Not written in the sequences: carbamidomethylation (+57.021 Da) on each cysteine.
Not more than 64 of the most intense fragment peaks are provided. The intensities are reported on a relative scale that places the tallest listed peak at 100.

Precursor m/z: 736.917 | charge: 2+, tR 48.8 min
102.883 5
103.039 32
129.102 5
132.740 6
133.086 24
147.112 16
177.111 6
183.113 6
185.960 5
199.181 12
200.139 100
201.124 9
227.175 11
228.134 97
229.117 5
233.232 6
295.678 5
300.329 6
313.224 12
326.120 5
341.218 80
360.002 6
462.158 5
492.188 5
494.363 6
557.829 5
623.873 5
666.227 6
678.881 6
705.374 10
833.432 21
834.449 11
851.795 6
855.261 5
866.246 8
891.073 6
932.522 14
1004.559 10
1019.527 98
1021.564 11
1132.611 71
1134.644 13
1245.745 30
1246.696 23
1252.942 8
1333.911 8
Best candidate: NLLISVQSRWEK (near certain)
Modified residues: none
Elemental formula: C66H109N19O19
Theoretical neutral mass: 1471.8147 Da
Intensity explained: 65%
Backbone bonds with an ion: 6 of 11
Protein: Dystonin (DST, Q03001)
Residues: 6676-6687
Protein's organism: Homo sapiens
Observed mass: 1471.819 Da
Matched peaks: y1 +K 147.112, y5 705.374, y6 +Q 833.432, y8 +SV 1019.527, y9 +I 1132.611, b2 +NL 228.134, b3 +L 341.218, y1-H2O 129.102, a2 200.139, a3 313.224, int(IS-H2O) 183.113, int(LL-CO) 199.181, int(IS) 201.124, int(LL) 227.175

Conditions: The analysed material came from Homo sapiens. Protease used: trypsin. Spectra were acquired by HCD fragmentation.